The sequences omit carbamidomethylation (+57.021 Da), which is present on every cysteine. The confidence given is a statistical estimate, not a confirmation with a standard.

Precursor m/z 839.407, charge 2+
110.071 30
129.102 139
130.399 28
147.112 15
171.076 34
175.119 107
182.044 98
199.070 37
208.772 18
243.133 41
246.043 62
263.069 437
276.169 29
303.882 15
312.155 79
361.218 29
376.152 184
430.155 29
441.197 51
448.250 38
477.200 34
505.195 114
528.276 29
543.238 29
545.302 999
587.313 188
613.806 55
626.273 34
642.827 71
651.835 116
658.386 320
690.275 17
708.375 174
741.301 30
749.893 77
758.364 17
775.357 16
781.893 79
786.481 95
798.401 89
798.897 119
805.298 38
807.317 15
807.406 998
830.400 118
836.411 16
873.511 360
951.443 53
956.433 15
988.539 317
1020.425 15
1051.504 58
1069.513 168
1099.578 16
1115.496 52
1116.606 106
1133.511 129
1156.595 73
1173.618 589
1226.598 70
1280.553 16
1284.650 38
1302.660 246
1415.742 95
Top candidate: DM[Oxidation]LEGQDSKLPSSVR, firm, 99%
Monoisotopic mass: 1676.8039 Da
Bond coverage: 13 of 14
Species: Homo sapiens
Neutral mass: 1676.799 Da
Identified fragments: {"y(1)": 175.119, "b(2)-CH4SO": 199.070, "internal LE": 243.133, "b(2)": 263.069, "b(3)-CH4SO": 312.155, "y(3)": 361.218, "b(3)": 376.152, "internal EGQD": 430.155, "b(4)-CH4SO": 441.197, "y(4)": 448.250, "a(4)": 477.200, "b(4)": 505.195, "y(5)-NH3": 528.276, "y(5)": 545.302, "y(11)++": 587.313, "b(6)-CH4SO": 626.273, "y(12)-H2O++": 642.827, "y(12)++": 651.835, "y(6)": 658.386, "b(6)": 690.275, "y(13)++": 708.375, "b(7)-CH4SO": 741.301, "y(14)-CH4SO++": 749.893, "y(14)++": 781.893, "y(7)": 786.481, "b(7)": 805.298, "precursor-CH4SO++": 807.406, "precursor-H2O++": 830.400, "y(8)": 873.511, "b(9)-CH4SO": 956.433, "y(9)": 988.539, "b(9)": 1020.425, "b(10)-CH4SO": 1069.513, "y(10)-NH3": 1099.578, "b(10)-H2O": 1115.496, "y(10)": 1116.606, "b(10)": 1133.511, "y(11)-NH3": 1156.595, "y(11)": 1173.618, "y(12)-H2O": 1284.650, "y(12)": 1302.660, "y(13)": 1415.742}

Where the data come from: Derived from Homo sapiens. Sample details: material: right atrium biopsy; clinical group: mitral valve regurgitation; fraction: 12. For digestion, trypsin was used. The instrument was Q Exactive, and the fragmentation method was HCD.